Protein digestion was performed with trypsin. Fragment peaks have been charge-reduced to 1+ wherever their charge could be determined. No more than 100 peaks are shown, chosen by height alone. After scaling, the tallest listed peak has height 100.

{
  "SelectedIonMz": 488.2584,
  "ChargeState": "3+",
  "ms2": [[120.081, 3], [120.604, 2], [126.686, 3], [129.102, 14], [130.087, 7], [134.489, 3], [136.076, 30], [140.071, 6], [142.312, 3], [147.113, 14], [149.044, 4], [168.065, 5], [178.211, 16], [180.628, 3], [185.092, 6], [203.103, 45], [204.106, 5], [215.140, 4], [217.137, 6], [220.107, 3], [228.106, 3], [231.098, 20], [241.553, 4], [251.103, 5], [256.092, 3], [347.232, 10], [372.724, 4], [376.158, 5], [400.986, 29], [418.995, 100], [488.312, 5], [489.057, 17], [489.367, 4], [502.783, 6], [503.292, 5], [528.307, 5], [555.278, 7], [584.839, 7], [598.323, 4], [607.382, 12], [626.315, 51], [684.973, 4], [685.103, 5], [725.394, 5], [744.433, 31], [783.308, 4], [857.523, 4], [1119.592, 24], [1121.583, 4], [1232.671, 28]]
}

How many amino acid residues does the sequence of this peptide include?
It has 12 residues.

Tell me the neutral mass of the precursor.
1461.753 Da. Working: subtract the proton mass 1.00728 from the m/z, then multiply by 3.

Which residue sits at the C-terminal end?
That is lysine (K).

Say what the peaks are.
147.11	y1
347.23	y3
607.38	y5
744.43	y6
372.72	y6 2+
857.52	y7
502.78	y8 2+
1119.59	y9
1232.67	y10
231.10	b2
129.10	y1-H2O
130.09	y1-NH3
203.10	a2
120.08	immonium F
204.11	a2 13C

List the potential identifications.
TELDM[Oxidation]IHLFSLK (prob. 99%)